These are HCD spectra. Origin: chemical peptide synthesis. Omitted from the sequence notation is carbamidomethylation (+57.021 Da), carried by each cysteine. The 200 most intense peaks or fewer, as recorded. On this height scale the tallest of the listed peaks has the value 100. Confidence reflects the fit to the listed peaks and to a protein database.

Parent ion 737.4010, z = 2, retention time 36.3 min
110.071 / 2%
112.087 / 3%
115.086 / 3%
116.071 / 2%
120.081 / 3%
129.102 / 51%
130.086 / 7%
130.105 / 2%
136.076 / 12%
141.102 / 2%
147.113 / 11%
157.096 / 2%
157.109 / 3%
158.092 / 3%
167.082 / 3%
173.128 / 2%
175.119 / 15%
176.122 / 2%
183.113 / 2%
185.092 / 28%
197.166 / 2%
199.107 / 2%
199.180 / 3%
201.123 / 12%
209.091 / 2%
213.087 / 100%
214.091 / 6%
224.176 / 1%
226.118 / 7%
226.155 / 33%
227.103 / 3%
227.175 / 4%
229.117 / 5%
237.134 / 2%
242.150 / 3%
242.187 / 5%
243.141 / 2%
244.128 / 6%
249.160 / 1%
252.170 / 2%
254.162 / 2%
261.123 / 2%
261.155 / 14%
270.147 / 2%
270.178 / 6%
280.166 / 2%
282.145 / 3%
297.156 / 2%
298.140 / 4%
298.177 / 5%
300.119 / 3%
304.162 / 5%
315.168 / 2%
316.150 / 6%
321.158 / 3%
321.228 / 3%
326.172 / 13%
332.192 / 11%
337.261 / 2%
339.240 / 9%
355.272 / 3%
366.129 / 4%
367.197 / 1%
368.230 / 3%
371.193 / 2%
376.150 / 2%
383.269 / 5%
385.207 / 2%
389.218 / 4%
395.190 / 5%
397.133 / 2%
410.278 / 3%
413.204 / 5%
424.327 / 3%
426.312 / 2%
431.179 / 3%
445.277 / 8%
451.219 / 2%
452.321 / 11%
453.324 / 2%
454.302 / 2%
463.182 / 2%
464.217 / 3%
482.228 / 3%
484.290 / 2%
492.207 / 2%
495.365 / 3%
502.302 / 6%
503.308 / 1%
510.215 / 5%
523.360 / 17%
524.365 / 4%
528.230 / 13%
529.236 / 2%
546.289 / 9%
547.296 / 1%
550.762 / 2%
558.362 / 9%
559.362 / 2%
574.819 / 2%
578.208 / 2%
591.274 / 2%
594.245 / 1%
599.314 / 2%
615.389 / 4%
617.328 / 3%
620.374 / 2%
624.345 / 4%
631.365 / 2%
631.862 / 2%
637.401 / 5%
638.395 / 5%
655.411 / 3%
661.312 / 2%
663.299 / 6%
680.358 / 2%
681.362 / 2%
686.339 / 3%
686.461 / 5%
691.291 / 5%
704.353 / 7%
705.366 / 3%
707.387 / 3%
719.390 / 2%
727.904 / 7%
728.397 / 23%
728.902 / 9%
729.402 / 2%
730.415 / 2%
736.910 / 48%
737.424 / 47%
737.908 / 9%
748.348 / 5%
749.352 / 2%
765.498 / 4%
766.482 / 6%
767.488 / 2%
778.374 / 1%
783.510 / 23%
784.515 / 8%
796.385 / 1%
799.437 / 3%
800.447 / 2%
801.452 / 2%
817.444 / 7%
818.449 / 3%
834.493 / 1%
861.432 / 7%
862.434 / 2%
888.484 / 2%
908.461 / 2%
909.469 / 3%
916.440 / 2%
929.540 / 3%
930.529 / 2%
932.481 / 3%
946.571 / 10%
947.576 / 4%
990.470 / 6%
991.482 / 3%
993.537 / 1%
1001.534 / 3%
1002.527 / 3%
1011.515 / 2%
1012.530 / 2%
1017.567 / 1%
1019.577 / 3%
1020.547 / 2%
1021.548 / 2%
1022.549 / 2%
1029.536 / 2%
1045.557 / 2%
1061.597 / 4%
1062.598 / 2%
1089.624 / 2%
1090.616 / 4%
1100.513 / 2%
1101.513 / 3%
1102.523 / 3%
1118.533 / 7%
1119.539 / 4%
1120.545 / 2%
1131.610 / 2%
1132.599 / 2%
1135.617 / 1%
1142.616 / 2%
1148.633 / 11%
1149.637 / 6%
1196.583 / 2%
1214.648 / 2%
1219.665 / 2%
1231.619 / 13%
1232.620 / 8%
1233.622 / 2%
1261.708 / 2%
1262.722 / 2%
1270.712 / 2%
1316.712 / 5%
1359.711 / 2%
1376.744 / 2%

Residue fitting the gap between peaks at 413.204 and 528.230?
A difference of 115.026 is observed; it matches aspartate (D), residue mass 115.027.

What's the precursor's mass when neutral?
M = (m/z − 1.00728) × 2 = 1472.787 Da.

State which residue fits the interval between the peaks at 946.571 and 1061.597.
The gap equals 115.026 and corresponds to aspartate (D), which has a residue mass of 115.027.

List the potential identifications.
1. PDISDYPKLLANK [0.99]

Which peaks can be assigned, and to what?
| m/z | ion |
|---|---|
| 147.113 | y_1 |
| 261.155 | y_2 |
| 332.192 | y_3 |
| 445.277 | y_4 |
| 558.362 | y_5 |
| 686.461 | y_6 |
| 783.510 | y_7 |
| 946.571 | y_8 |
| 1061.597 | y_9 |
| 1148.633 | y_10 |
| 574.819 | y_10^2+ |
| 1261.708 | y_11 |
| 631.365 | y_11^2+ |
| 1376.744 | y_12 |
| 213.087 | b_2 |
| 326.172 | b_3 |
| 413.204 | b_4 |
| 528.230 | b_5 |
| 691.291 | b_6 |
| 916.440 | b_8 |
| 1029.536 | b_9 |
| 1142.616 | b_10 |
| 129.102 | y_1-H2O |
| 130.086 | y_1-NH3 |
| 244.128 | y_2-NH3 |
| 315.168 | y_3-NH3 |
| 766.482 | y_7-NH3 |
| 929.540 | y_8-NH3 |
| 1131.610 | y_10-NH3 |
| 1359.711 | y_12-NH3 |
| 680.358 | y_12-NH3^2+ |
| 395.190 | b_4-H2O |
| 510.215 | b_5-H2O |
| 1011.515 | b_9-H2O |
| 185.092 | a_2 |
| 298.177 | a_3 |
| 385.207 | a_4 |
| 663.299 | a_6 |
| 1001.534 | a_9 |
| 728.397 | prec-H2O^2+ |
| 173.128 | internal IS-CO |
| 183.113 | internal IS-H2O |
| 199.180 | internal LL-CO |
| 201.123 | internal IS |
| 226.155 | internal PK |
| 227.175 | internal LL |
| 229.117 | internal DI |
| 242.187 | internal KL |
| 261.123 | internal YP |
| 298.140 | internal DIS-H2O |
| 316.150 | internal DIS |
| 339.240 | internal PKL |
| 355.272 | internal KLL |
| 366.129 | internal SDY |
| 376.150 | internal DYP |
| 389.218 | internal YPK |
| 431.179 | internal DISD |
| 452.321 | internal PKLL |
| 463.182 | internal SDYP |
| 502.302 | internal YPKL |
| 523.360 | internal PKLLA |
| 637.401 | internal PKLLAN |
| 136.076 | immonium Y |
| 130.105 | y_1-H2O M+1 |
| 214.091 | b_2 M+1 |
| 453.324 | internal PKLL M+1 |
| 503.308 | internal YPKL M+1 |
| 524.365 | internal PKLLA M+1 |
| 529.236 | b_5 M+1 |
| 559.362 | y_5 M+1 |
| 631.862 | y_11^2+ M+1 |
| 728.902 | prec-H2O^2+ M+1 |
| 729.402 | prec-H2O^2+ M+2 |
| 767.488 | y_7-NH3 M+1 |
| 784.515 | y_7 M+1 |
| 947.576 | y_8 M+1 |
| 1062.598 | y_9 M+1 |
| 1149.637 | y_10 M+1 |
| 1262.722 | y_11 M+1 |

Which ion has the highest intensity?
Peak m/z 213.087 -> b_2: the first 2 residues (PD), charge 1+.

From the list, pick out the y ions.
y1, y2, y3, y4, y5, y6, y7, y8, y9, y10, y11 and y12.

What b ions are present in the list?
b2, b3, b4, b5, b6, b8, b9 and b10.

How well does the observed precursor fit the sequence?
0.0 ppm, based on a calculated m/z of 737.4010.